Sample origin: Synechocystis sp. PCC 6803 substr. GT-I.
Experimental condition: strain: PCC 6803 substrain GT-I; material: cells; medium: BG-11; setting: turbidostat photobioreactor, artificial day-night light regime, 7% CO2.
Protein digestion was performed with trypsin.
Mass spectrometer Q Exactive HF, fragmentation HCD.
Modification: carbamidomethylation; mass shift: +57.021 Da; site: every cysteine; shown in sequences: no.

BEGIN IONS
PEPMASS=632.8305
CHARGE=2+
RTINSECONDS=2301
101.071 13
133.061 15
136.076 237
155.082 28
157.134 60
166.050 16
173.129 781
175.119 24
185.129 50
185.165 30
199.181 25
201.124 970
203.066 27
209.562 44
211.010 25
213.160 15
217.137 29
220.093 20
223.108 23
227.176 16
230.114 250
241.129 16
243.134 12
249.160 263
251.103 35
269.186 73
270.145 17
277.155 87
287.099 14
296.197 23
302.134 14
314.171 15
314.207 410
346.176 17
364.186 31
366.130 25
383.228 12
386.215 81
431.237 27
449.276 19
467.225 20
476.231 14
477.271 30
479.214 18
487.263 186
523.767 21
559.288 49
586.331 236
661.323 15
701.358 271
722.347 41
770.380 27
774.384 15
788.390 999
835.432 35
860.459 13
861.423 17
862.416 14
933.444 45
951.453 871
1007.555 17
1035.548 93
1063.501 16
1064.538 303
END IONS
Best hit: SLLYSDVTRPGG (0.99)
Modifications: none | Monoisotopic mass: 1263.6459 Da | Backbone bonds with an ion: 9 of 11 | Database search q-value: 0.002 | Protein match: Allophycocyanin beta chain (apcB, Q01952) | Protein's organism: Synechocystis sp. | Neutral mass: 1263.646 Da | Peptide ends: one end was not made by the enzyme
Peak annotations: y2 +GG 133.06; y3 +P 230.11; y4 +R 386.22; y5 +T 487.26; y6 +V 586.33; y7 +D 701.36; y8 +S 788.39; y9 +Y 951.45; y9 2+ 476.23; y10 +L 1064.54; b2 +SL 201.12; b3 +L 314.21; b4 +Y 477.27; b9 1035.55; y8-H2O 770.38; y9-H2O 933.44; y9-H2O 2+ 467.23; y10-H2O 2+ 523.77; b3-H2O 296.20; b6-H2O 661.32; a2 173.13; a4 449.28; a9 1007.56; int(PG) 155.08; int(LL-CO) 199.18; int(SD) 203.07; int(YS-CO) 223.11; int(LL) 227.18; int(LY-CO) 249.16; int(YS) 251.10; int(LY) 277.16; int(SDV) 302.13; int(LYS-H2O) 346.18; int(LYS) 364.19; int(YSD) 366.13; int(LYSD) 479.21; imm Y 136.08